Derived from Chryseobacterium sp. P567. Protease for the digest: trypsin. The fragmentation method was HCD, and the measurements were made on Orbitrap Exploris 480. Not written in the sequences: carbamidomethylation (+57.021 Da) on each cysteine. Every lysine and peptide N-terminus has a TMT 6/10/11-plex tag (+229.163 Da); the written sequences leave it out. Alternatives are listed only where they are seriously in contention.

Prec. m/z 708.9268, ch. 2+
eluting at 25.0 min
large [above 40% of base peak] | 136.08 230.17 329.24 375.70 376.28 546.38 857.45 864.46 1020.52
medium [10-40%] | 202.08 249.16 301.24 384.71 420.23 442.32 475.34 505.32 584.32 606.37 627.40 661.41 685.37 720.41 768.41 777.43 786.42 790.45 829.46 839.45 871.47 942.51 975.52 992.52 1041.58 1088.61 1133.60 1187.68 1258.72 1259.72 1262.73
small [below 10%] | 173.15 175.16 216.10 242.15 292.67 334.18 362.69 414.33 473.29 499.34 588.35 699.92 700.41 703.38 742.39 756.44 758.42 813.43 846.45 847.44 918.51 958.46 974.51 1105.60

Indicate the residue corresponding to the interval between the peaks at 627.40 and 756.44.
The residue mass of glutamate (E) is 129.04, which matches the gap of 129.04.

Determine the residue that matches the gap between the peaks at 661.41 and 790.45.
Subtraction gives 129.04, which matches the residue mass of glutamate (E) (129.04).

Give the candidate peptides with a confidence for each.
VIGQEDAVK 99%

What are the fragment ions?
230.17 = tag ion | 301.24 = a1 | 329.24 = b1 | 376.28 = y1 | 414.33 = a2 | 442.32 = b2 | 475.34 = y2 | 499.34 = b3 | 546.38 = y3 | 627.40 = b4 | 661.41 = y4 | 699.92 = precursor-H2O^2+ | 700.41 = precursor-NH3^2+ | 756.44 = b5 | 790.45 = y5 | 871.47 = b6 | 918.51 = y6 | 942.51 = b7 | 975.52 = y7 | 1041.58 = b8 | 1088.61 = y8

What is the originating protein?
ATP-dependent Clp protease ATP-binding subunit (EG352_15105, A0AAD1DXE3, Chryseobacterium indologenes), residues 532 to 540 (not unique: other genes encoding it, 4).